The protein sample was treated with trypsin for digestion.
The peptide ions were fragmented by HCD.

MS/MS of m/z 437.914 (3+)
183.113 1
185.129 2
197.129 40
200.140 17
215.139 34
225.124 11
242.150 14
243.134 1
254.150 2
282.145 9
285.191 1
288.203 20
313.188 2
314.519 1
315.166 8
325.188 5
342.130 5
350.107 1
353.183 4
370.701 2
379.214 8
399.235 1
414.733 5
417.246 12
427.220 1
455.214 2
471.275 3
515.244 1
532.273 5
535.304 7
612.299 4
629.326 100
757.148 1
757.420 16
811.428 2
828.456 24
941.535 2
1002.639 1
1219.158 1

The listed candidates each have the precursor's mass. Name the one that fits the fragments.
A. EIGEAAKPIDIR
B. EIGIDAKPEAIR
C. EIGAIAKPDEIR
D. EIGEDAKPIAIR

Final answer: C, EIGAIAKPDEIR. Ion types: b and y; matched: 3 for A, 3 for B, 13 for C and 4 for D.

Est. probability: 0.99
Fragment annotation: 185.129 -> internal AI | 200.140 -> internal AK | 215.139 -> a2 | 225.124 -> b2-H2O | 242.150 -> internal IGA | 243.134 -> b2 | 282.145 -> b3-H2O | 288.203 -> y2 | 313.188 -> internal GAIA | 315.166 -> y5 2+ | 342.130 -> internal PDE | 353.183 -> b4-H2O | 370.701 -> y6-NH3 2+ | 379.214 -> y6 2+ | 399.235 -> y3-H2O | 414.733 -> y7 2+ | 417.246 -> y3 | 455.214 -> internal PDEI | 471.275 -> y8 2+ | 515.244 -> y4-NH3 | 532.273 -> y4 | 535.304 -> y10 2+ | 612.299 -> y5-NH3 | 629.326 -> y5 | 757.420 -> y6 | 811.428 -> y7-NH3 | 828.456 -> y7 | 941.535 -> y8